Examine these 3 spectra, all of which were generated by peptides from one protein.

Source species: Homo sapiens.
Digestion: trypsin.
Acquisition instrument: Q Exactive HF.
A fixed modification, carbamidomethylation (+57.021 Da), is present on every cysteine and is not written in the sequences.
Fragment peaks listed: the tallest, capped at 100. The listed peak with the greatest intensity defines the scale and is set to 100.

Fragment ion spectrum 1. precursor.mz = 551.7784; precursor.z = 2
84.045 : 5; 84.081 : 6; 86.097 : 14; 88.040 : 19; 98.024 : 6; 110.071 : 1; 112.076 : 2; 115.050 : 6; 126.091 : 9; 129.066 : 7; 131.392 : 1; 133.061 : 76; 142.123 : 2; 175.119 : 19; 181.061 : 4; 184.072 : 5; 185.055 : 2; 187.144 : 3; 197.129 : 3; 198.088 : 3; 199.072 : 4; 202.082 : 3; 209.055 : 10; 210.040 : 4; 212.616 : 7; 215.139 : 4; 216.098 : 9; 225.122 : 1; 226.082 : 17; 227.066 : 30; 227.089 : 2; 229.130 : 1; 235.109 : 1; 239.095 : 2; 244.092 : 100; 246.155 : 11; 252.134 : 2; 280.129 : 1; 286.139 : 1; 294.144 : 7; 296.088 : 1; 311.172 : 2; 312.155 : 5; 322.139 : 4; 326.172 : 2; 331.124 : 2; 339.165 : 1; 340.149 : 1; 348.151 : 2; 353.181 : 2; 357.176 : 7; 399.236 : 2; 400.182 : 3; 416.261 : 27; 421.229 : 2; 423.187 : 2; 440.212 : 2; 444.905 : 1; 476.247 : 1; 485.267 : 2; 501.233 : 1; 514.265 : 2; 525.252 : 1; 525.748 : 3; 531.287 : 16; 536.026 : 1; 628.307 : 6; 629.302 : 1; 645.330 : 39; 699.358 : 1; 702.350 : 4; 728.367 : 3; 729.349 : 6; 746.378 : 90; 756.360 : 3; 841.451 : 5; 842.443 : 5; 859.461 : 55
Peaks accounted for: y1 +R = 175.119 | y2 +A = 246.155 | y3 +K[Acetyl] = 416.261 | y4 +D = 531.287 | y5 +N = 645.330 | y6 +T = 746.378 | y7 +L = 859.461 | b2 +DQ = 244.092 | b3 +L = 357.176 | y2-NH3 = 229.130 | y3-NH3 = 399.236 | y4-NH3 = 514.265 | y5-NH3 = 628.307 | y6-H2O = 728.367 | y6-NH3 = 729.349 | y7-H2O = 841.451 | y7-H2O²⁺ = 421.229 | b2-H2O = 226.082 | b2-NH3 = 227.066 | b3-H2O = 339.165 | b3-NH3 = 340.149 | b4-H2O = 440.212 | a1 = 88.040 | a2 = 216.098 | int. LT-CO = 187.144 | int. LT-H2O = 197.129 | int. LT = 215.139 | int. DK[Acetyl] = 286.139 | int. TND = 331.124 | int. NDK[Acetyl] = 400.182 | int. TNDK[Acetyl] = 501.233 | imm. Q-NH3 = 84.045 | imm. L/I = 86.097 | imm. K(ac)-NH3 = 126.091
Putative IDs:
1. DQLTNDK[Acetyl]AR (near certain, 99%)

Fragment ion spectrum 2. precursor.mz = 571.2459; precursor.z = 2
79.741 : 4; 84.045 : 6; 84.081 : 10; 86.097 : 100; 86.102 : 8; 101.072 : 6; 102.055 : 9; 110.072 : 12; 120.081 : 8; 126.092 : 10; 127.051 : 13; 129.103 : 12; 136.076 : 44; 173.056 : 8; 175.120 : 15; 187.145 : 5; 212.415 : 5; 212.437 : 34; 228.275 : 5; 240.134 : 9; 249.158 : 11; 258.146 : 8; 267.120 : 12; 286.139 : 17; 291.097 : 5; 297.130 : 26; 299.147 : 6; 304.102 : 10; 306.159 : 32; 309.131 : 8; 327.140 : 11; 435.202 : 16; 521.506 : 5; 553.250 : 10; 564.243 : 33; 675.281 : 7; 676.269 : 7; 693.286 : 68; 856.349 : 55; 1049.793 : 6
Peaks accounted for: y1 +R = 175.120 | y2 +M = 306.159 | y3 +E = 435.202 | y4 +E = 564.243 | y5 +E = 693.286 | y6 +Y = 856.349 | b2 +GD = 173.056 | b3 +L = 286.139 | y5-H2O = 675.281 | a3 = 258.146 | imm. E-H2O = 84.045 | imm. L/I = 86.097 | imm. E = 102.055 | imm. Y = 136.076
Putative IDs:
1. GDLYEEEMR (near certain, 99%)

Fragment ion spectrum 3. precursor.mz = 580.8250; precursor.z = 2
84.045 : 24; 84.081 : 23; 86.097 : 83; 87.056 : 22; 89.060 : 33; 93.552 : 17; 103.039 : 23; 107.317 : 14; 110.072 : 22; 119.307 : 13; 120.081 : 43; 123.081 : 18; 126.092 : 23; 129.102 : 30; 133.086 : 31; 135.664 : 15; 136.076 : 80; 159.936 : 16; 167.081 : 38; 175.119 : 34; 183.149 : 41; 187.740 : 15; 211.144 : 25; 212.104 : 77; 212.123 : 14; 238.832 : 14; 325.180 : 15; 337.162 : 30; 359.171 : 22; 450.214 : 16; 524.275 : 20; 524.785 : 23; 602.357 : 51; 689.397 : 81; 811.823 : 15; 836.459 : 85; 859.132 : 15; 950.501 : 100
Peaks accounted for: y1 +R = 175.119 | y5 = 602.357 | y6 +S = 689.397 | y7 +F = 836.459 | y8 +N = 950.501 | y9²⁺ +P = 524.275 | b2 +LP = 211.144 | a2 = 183.149 | int. PN = 212.104 | int. PNF = 359.171 | imm. L/I = 86.097 | imm. N = 87.056 | imm. F = 120.081
Putative IDs:
1. LPNFSSLNLR (near certain, 99%)

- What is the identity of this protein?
  Vimentin (VIM, P08670).

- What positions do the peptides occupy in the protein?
  GDLYEEEMR (147-155), DQLTNDKAR (162-170), LPNFSSLNLR (415-424).

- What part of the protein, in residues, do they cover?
  28 of 466 residues, which is 6%.